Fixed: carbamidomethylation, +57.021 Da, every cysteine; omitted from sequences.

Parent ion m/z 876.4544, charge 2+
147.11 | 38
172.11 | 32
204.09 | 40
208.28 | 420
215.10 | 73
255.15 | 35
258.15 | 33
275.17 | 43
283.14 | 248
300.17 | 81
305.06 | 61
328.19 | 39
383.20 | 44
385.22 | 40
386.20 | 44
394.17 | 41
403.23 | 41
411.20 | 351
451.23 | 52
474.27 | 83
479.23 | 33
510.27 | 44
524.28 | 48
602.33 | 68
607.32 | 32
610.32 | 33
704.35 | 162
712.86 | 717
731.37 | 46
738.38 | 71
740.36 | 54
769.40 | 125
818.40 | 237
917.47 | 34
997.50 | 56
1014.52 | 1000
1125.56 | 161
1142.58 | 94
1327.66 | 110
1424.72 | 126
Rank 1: VDLPGQQPVSEQAQQK (prob. 99%)
Precursor error: +5.3 ppm | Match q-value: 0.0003 | Protein's organism: Mus musculus | Stretches of unproven order: V1-D2, G5-Q6
Fragment assignments: y1 +K 147.11, y2 +Q 275.17, y3 +Q 403.23, y4 +A 474.27, y5 +Q 602.33, y6 +E 731.37, y7 +S 818.40, y8 +V 917.47, y9 +P 1014.52, y10 +Q 1142.58, y12 +GQ 1327.66, y13 +P 1424.72, y13 2+ 712.86, y14 2+ +L 769.40, b2 +VD 215.10, b3 +L 328.19, b6 +PGQ 610.32, b7 +Q 738.38, y2-NH3 258.15, y3-H2O 385.22, y3-NH3 386.20, y9-NH3 997.50, y10-NH3 1125.56, y13-NH3 2+ 704.35, internal PGQ 283.14, internal PGQQ 411.20, internal PGQQPV 607.32

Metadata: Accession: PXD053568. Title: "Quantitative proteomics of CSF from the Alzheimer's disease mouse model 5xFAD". Sample origin: Mus musculus. The sample: material: cerebrospinal fluid. Proteolysis: trypsin. Fragment spectra were generated by HCD and measured on Q Exactive HF.